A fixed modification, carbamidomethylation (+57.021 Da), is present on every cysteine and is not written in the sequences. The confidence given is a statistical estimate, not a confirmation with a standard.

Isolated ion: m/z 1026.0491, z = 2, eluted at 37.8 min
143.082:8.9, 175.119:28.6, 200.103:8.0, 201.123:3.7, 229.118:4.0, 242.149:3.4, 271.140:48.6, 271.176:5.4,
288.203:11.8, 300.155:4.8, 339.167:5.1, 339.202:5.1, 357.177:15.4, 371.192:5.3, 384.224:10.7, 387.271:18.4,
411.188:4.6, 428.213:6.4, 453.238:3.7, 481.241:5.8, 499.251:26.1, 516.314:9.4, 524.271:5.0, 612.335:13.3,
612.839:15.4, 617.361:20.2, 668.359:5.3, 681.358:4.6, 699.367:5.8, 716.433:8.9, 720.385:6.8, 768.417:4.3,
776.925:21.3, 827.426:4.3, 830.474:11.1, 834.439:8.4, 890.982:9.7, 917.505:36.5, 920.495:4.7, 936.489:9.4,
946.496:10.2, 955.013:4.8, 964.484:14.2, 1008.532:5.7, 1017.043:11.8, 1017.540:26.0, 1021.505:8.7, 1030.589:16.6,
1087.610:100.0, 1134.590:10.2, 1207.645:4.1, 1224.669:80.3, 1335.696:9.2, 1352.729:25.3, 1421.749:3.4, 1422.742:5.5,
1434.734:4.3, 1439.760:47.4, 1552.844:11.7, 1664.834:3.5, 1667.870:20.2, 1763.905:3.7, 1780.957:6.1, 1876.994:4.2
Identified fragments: 175.119 -> y1+ +R, 288.203 -> y2+ +L, 387.271 -> y3+ +V, 516.314 -> y4+ +E, 617.361 -> y5+ +T, 716.433 -> y6+ +V, 830.474 -> y7+ +N, 917.505 -> y8+ +S, 1030.589 -> y9+ +L, 1087.610 -> y10+ +G, 1224.669 -> y11+ +H, 612.839 -> y11++, 1352.729 -> y12+ +Q, 1439.760 -> y13+ +S, 720.385 -> y13++, 1552.844 -> y14+ +L, 776.925 -> y14++, 1667.870 -> y15+ +D, 834.439 -> y15++, 1780.957 -> y16+ +L, 890.982 -> y16++, 955.013 -> y17++ +Q, 143.082 -> b2+ +AA, 271.140 -> b3+ +Q, 384.224 -> b4+ +L, 499.251 -> b5+ +D, 612.335 -> b6+ +L, 699.367 -> b7+ +S, 827.426 -> b8+ +Q, 964.484 -> b9+ +H, 1021.505 -> b10+ +G, 1134.590 -> b11+ +L, 1434.734 -> b14+ +SNV, 1664.834 -> b16+ +TE, 1763.905 -> b17+ +V, 271.176 -> y2-NH3+, 1207.645 -> y11-NH3+, 1335.696 -> y12-NH3+, 668.359 -> y12-NH3++, 1421.749 -> y13-H2O+, 1422.742 -> y13-NH3+, 768.417 -> y14-NH3++, 946.496 -> y17-NH3++, 481.241 -> b5-H2O+, 681.358 -> b7-H2O+, 936.489 -> a9+, 1017.043 -> p-H2O++, 1017.540 -> p-NH3++, 200.103 -> int. AQ, 201.123 -> int. LS, 229.118 -> int. LD, 242.149 -> int. QL, 357.177 -> int. QLD, 428.213 -> int. AQLD
Candidates:
#1 AAQLDLSQHGLSNVTEVLR [very high]
Mods: none
Formula: C87H147N27O30
Monoisotopic mass: 2050.0807 Da
Mass error: +1.4 ppm
Bond coverage: 17 of 18
Species: Aliivibrio salmonicida
Neutral mass: 2050.084 Da
Residues whose order the peaks leave open: none

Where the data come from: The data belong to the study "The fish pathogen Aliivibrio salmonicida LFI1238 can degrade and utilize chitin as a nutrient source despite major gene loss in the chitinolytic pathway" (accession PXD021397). Taxon: Aliivibrio salmonicida LFI1238. Cultures in minimal medium with 1% beta-chitin harvested at mid-exponential phase; supernatant, pellet and chitin-bound fractions; BugBuster lysis, TCA precipitation, short SDS-gel cleanup, in-gel trypsin digestion, C18 ZipTip; label-free LC-MS/MS on Q Exactive. Recorded for this sample: strain: LFI1238; medium: minimal medium with 1% beta-chitin as sole carbon source; time: mid-exponential phase. Peptides were generated by digestion with trypsin. Run on Q Exactive, fragmented with HCD.